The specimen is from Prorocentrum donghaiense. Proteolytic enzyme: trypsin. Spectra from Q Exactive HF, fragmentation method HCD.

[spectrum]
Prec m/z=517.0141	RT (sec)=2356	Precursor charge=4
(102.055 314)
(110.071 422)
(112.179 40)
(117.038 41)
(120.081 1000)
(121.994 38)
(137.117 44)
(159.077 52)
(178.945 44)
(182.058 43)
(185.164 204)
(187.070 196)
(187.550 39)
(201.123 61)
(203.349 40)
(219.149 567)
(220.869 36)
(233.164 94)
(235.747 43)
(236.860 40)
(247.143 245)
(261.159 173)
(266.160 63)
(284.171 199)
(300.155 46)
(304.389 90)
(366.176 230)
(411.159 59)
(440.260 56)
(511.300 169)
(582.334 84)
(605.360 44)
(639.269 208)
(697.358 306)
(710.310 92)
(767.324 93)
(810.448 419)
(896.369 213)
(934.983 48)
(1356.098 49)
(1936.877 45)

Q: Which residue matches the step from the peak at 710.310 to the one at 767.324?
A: Taking the difference yields 57.014, in agreement with glycine (G), residue mass 57.021.

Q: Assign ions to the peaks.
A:
  284.171 y2+ +HK
  440.260 y4+ +GV
  511.300 y5+ +A
  582.334 y6+ +A
  697.358 y7+ +D
  810.448 y8+ +I
  366.176 b3+ +DIH
  639.269 b6+ +TGD
  710.310 b7+ +A
  767.324 b8+ +G
  896.369 b9+ +E
  266.160 y2-H2O+
  201.123 a2+
  159.077 int. TG
  187.070 int. DA
  219.149 int. FV-CO
  233.164 int. IF-CO
  247.143 int. FV
  261.159 int. IF
  300.155 int. GEI
  411.159 int. HTGD
  102.055 Imm-E
  110.071 Imm-H
  120.081 Imm-F

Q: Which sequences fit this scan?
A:
  DIHTGDAGEIFVIDAAGVHK, probability 99%